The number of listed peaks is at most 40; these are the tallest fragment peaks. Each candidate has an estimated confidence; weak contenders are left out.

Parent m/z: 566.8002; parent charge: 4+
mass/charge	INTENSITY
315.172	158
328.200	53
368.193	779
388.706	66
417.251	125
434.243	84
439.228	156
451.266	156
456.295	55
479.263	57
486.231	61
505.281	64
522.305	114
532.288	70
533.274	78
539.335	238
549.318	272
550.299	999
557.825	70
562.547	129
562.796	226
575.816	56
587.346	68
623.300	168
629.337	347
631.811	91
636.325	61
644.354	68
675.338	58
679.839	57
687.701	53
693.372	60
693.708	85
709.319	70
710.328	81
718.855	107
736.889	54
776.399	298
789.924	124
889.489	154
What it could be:
* WEEIKPQVDHIIFPDNKR [90%]
PTMs: none
Molecular formula: C104H158N28O29
Calculated mass: 2263.1750 Da
Share of listed intensity explained: 34%
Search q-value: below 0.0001
Neutral mass: 2263.172 Da
Order taken from the database: E2-K5, P6-H10, D15-R18
Marked peaks: 315.17: y5^2+; 388.71: y6^2+; 479.26: internal-DHII; 532.29: y4; 562.55: precursor-17^4+; 562.80: precursor-17^4+ M+1; 623.30: b10-17^2+; 629.34: y5; 631.81: b10^2+; 679.84: b11-17^2+; 693.37: y17^3+; 693.71: y17^3+ M+1; 776.40: y6; 789.92: y13^2+; 889.49: y7

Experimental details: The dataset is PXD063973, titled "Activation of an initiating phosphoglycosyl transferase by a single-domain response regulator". The origin of the sample is Myxococcus xanthus DK 1622. The sample: strain: DK1622 background; material: cells. The protease used was trypsin. Fragmentation by HCD; spectra measured on Orbitrap Exploris 480.